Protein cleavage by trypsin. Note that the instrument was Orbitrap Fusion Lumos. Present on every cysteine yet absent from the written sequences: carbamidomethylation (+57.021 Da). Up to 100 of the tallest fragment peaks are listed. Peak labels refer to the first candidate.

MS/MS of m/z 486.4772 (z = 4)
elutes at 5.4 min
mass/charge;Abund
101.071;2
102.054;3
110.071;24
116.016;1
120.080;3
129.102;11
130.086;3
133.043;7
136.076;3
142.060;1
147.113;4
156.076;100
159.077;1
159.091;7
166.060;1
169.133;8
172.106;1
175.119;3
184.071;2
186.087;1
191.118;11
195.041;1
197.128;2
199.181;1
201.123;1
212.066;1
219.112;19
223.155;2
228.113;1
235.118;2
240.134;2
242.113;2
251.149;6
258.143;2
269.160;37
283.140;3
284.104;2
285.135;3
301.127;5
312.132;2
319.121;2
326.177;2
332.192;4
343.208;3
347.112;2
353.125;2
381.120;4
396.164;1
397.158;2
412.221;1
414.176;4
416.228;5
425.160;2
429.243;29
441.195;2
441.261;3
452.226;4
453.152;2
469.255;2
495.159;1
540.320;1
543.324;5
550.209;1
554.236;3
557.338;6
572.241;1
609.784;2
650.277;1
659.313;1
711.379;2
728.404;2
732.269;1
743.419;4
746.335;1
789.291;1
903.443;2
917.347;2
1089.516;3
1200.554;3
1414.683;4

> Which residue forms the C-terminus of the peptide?
It is lysine (K).

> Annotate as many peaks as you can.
[(101.071, "Imm-Q"), (102.054, "Imm-E"), (110.071, "Imm-H"), (129.102, "y1-H2O"), (130.086, "y1-NH3"), (133.043, "Imm-C(cam)"), (136.076, "Imm-Y"), (147.113, "y1"), (159.091, "Imm-W"), (212.066, "b2-NH3"), (258.143, "y2-NH3"), (283.140, "internal PGQ"), (332.192, "y3"), (412.221, "y4-NH3"), (429.243, "y4"), (441.195, "internal PVED"), (452.226, "y7++"), (469.255, "internal WKPG"), (540.320, "y5-NH3"), (557.338, "y5"), (609.784, "y10++"), (659.313, "y11++"), (743.419, "y6"), (903.443, "y7"), (1089.516, "y9"), (1200.554, "y10-H2O"), (1414.683, "y12")]

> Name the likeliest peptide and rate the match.
1. NNYHPVEDACWKPGQK	0.99
Likely co-fragmented peptide: HFEASCGQLSPAR (3+), giving y1 175.119, b2 285.135, y3 343.208, b3 414.176, y5 543.324, y7 728.404, b7 789.291